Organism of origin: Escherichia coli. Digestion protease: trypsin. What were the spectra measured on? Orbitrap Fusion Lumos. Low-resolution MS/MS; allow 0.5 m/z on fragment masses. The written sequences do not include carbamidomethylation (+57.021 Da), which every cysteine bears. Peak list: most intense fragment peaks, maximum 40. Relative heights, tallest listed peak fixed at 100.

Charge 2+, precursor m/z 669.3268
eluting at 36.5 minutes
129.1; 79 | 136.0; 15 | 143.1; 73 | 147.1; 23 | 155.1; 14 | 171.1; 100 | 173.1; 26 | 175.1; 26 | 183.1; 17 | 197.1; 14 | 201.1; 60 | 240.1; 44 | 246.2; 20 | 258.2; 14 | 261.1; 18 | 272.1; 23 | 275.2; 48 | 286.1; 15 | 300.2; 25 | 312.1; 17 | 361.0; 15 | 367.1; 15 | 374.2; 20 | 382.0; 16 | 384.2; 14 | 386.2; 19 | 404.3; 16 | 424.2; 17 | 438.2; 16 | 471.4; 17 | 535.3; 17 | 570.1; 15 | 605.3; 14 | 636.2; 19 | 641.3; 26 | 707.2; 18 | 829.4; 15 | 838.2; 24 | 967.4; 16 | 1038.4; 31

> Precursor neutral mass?
1336.639 Da, obtained as 2 × (m/z − 1.00728).

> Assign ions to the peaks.
129.1 is y1-H2O; 143.1 is a2; 147.1 is y1; 171.1 is b2; 258.2 is y2-NH3; 272.1 is a3; 275.2 is y2; 300.2 is b3; 386.2 is y3-H2O; 404.3 is y3; 535.3 is y4; 636.2 is y5; 967.4 is y8; 1038.4 is y9

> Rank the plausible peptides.
VAEAEMATMEKK (prob. 99%)

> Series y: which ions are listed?
y1, y2, y3, y4, y5, y8 and y9.

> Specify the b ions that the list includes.
b2 and b3.

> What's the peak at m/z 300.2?
m/z 300.2 corresponds to b3, i.e. the first 3 residues (VAE), charge 1+.

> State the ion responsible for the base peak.
m/z 171.1 is b2: the first 2 residues (VA), charge 1+.